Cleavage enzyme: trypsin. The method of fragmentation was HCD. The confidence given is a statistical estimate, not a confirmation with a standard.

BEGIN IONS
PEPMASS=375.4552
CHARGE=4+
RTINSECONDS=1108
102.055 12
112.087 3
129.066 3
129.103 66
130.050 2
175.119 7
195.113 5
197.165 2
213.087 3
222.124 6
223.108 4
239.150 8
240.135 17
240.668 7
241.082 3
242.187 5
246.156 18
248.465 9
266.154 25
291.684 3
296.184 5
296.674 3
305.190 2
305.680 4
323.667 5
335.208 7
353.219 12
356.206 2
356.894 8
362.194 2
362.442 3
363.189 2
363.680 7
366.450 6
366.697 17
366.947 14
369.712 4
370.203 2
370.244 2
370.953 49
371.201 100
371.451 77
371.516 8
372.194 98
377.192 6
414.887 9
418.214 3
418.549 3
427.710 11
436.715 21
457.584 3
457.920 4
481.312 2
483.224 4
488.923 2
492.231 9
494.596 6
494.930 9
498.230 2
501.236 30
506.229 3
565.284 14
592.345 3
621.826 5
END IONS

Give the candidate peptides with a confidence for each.
QKLKEEPDREAR (99%)

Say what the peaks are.
y1	175.119
y2	246.156
y4++	266.154
y5++	323.667
y6++	372.194
y6+++	248.465
y7++	436.715
y8++	501.236
y9++	565.284
y9+++	377.192
y10++	621.826
y10+++	414.887
y11+++	457.584
b3	370.244
y6-H2O++	363.189
y6-NH3++	363.680
y7-H2O++	427.710
y8-H2O++	492.231
b2-H2O	239.150
b2-NH3	240.135
b3-NH3	353.219
b4-NH3	481.312
b4-H2O++	240.668
b5-H2O++	305.190
b5-NH3++	305.680
b6-H2O++	369.712
b6-NH3++	370.203
precursor-H2O++++	370.953
precursor-NH3++++	371.201
internal PD	213.087
internal KL	242.187
internal EPDR	498.230
imm. E	102.055
imm. R-NH3	112.087
precursor-NH3++++ isotope	371.451
y11+++ isotope	457.920

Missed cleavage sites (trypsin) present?
missed=3; after K2, K4 and R9.